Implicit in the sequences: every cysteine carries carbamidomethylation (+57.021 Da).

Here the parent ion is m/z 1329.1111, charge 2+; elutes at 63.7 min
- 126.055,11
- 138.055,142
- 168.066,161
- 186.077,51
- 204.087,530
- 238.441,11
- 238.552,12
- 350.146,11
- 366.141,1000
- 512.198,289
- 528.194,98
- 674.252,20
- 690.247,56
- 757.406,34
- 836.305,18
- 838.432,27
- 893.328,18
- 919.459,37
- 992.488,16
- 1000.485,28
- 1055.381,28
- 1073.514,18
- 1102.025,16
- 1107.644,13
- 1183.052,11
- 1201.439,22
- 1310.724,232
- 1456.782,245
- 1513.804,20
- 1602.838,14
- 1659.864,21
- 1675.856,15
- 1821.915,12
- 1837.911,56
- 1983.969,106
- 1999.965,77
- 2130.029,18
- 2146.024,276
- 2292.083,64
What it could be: unassigned
Observed mass: 2656.208 Da

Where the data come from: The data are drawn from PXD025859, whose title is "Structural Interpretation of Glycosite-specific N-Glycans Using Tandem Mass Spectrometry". Proteolysis: trypsin. Fragment spectra were generated by HCD and measured on Orbitrap Fusion Lumos.